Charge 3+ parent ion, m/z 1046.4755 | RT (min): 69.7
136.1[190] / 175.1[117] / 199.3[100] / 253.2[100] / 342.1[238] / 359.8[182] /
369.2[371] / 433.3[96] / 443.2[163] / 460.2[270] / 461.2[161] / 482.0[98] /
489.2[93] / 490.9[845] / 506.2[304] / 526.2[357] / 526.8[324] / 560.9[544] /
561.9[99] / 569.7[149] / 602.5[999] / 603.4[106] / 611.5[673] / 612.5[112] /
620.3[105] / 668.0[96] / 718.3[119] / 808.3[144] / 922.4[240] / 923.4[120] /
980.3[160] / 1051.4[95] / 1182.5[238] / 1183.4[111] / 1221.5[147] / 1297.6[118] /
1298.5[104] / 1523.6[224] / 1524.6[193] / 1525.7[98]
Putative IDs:
* RPDHPDFDASTLYVPEDFLNSC[Carbamidomethyl]TPGMR (very strong)
Precursor mass error: +0.9 ppm
Bond coverage: 15 of 26
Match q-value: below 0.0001
Protein: DNA mismatch repair protein Msh6 (MSH6, P52701)
Position in protein: 385-411
Taxon: Homo sapiens
Measured neutral mass: 3136.405 Da
Interpreted peaks: {"136.1": "immonium Y", "175.1": "y1", "359.8": "b6++", "369.2": "b3", "433.3": "b7++", "443.2": "y4-NH3", "460.2": "y4", "489.2": "b4-NH3", "490.9": "b8++", "506.2": "b4", "526.2": "b9++", "569.7": "b10++", "620.3": "b11++", "718.3": "b6", "808.3": "y7", "922.4": "y8", "923.4": "y8 isotope", "980.3": "b8", "1051.4": "b9", "1182.5": "y10", "1183.4": "y10 isotope", "1221.5": "b11-H2O", "1297.6": "y11", "1298.5": "y11 isotope", "1523.6": "y13", "1524.6": "y13 isotope"}

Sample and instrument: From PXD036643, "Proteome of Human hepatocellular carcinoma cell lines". Sample from Homo sapiens. Conditions of this sample: run type: fraction series; strain: HCCLM3; material: cultured cells; health: hepatocellular carcinoma; medium: DMEM with 10% fetal bovine serum; extract: whole-cell lysate tryptic peptides, high-pH reversed-phase fractionated; fraction: 5. The protease used was trypsin. Setup: Q Exactive HF, HCD. Fragment m/z values are accurate only to about 0.5.